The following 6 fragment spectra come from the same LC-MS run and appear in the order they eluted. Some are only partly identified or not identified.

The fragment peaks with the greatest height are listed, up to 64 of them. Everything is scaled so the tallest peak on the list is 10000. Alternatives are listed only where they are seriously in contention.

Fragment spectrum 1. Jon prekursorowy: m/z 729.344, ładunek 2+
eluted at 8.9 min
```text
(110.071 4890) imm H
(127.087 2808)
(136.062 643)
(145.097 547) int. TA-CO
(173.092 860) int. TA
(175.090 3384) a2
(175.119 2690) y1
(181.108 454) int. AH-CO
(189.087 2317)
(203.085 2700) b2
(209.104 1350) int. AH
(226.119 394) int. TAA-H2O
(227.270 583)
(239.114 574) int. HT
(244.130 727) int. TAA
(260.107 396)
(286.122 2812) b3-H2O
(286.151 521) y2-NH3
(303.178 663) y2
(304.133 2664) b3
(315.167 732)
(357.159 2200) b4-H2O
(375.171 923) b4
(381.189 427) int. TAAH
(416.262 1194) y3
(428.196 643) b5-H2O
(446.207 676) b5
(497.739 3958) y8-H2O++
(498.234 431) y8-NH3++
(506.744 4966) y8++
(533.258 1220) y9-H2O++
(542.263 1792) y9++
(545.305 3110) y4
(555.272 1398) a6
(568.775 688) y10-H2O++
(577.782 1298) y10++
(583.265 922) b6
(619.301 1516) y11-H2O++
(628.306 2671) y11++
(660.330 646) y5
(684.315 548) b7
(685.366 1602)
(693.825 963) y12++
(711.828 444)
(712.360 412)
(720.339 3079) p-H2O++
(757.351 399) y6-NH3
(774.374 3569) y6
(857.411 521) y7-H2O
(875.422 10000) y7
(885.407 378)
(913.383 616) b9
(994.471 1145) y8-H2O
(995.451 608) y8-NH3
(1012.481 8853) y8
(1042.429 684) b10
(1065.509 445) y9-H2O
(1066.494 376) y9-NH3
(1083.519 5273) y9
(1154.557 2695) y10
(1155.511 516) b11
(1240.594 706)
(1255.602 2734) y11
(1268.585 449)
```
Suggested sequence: AMTAAHTNDELQR (0.99)
Share of listed intensity explained: 90% | Observed mass: 1456.673 Da

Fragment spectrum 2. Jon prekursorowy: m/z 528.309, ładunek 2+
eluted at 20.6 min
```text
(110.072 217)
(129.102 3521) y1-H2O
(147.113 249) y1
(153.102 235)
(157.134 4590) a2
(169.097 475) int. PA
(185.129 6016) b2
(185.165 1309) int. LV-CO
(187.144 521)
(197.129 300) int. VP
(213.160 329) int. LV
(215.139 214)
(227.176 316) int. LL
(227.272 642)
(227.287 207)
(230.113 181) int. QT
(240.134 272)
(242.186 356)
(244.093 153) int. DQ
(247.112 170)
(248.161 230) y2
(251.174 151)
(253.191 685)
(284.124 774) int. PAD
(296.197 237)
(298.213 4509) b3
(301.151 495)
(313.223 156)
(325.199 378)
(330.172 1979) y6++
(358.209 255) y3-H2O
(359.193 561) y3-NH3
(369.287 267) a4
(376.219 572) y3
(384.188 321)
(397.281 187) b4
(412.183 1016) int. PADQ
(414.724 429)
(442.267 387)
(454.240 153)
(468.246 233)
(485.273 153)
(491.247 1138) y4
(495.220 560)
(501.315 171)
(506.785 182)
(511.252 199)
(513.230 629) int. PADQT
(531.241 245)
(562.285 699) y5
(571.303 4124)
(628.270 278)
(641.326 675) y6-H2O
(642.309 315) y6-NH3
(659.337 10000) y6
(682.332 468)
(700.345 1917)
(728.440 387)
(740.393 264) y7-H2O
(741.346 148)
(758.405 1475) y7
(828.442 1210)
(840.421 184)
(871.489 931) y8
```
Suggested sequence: ALLVPADQTK (0.99)
Share of listed intensity explained: 72% | Observed mass: 1054.603 Da

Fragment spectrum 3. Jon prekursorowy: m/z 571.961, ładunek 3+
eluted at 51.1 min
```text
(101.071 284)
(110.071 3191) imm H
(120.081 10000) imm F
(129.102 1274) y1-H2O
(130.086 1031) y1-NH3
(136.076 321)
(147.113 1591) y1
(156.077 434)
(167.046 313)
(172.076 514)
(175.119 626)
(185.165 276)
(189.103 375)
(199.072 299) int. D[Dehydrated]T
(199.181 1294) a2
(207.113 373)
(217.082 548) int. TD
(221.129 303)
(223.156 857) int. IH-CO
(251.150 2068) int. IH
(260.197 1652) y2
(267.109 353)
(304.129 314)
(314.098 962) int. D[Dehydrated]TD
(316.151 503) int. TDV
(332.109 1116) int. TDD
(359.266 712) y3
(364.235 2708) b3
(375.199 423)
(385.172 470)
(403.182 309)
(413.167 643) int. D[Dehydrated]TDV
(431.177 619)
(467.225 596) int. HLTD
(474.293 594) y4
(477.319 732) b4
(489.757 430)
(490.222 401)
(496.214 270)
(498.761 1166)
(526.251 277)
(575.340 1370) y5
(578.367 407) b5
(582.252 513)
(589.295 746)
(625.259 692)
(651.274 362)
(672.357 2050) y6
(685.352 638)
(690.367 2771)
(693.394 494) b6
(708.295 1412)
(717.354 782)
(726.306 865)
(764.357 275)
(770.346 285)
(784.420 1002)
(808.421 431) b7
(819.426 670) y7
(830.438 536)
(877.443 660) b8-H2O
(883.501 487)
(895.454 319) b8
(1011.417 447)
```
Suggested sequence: IIHLTDDSFD[Dehydrated]TDVLK (0.80)
Observed mass: 1712.861 Da

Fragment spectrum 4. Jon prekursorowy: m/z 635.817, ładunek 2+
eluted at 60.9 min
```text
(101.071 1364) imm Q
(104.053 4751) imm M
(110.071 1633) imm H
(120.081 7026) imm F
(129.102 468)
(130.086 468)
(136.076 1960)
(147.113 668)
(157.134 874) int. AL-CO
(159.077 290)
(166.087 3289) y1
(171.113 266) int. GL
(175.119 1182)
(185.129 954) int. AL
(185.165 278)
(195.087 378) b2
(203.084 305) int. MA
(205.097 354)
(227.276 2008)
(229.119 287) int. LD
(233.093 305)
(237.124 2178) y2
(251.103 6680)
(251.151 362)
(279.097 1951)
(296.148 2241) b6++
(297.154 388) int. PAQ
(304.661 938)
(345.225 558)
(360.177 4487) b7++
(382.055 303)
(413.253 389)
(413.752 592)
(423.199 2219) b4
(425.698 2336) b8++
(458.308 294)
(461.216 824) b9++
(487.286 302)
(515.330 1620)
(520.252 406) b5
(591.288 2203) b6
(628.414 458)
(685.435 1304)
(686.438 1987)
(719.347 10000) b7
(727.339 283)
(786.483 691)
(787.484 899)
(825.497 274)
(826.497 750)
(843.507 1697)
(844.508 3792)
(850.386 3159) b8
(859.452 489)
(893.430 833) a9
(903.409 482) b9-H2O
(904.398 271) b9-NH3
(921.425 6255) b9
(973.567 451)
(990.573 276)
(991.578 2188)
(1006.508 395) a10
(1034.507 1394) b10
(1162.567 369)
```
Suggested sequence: HGLDPAQMALAF (0.99)
Share of listed intensity explained: 62% | Observed mass: 1269.619 Da

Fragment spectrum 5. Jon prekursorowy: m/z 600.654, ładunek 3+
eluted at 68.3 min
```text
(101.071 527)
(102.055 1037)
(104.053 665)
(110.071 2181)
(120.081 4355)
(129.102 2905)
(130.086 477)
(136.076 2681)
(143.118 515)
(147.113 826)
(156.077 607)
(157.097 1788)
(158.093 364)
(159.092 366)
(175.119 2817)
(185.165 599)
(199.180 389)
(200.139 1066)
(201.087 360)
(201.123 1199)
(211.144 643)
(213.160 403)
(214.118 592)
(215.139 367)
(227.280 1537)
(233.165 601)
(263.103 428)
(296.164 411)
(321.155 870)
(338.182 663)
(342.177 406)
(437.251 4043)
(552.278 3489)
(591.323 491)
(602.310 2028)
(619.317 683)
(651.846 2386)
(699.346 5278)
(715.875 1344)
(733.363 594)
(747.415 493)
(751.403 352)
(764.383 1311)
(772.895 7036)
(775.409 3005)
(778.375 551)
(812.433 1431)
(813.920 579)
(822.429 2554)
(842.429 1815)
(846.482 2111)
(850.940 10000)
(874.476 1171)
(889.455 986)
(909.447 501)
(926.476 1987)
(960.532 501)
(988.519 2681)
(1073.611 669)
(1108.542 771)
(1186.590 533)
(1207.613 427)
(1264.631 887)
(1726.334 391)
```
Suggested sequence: none found
Observed mass: 1798.940 Da

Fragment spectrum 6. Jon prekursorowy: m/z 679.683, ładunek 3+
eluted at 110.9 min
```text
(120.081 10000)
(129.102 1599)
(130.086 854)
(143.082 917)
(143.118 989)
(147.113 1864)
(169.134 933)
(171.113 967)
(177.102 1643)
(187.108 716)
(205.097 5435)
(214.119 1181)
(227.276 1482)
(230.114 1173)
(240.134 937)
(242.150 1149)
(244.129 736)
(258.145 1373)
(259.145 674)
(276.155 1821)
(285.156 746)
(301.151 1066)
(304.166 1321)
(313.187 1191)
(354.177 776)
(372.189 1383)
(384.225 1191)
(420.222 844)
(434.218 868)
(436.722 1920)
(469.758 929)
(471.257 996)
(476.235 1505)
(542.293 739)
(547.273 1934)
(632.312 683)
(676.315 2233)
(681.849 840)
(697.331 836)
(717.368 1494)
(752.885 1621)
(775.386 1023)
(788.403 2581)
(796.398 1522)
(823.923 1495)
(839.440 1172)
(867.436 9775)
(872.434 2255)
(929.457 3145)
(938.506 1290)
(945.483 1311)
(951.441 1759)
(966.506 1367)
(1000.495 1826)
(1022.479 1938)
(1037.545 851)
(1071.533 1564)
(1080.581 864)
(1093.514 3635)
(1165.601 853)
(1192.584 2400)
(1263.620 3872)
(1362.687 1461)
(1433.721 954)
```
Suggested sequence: no reliable match
Observed mass: 2036.027 Da

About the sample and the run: Digestion enzyme: trypsin. The fragmentation method was HCD.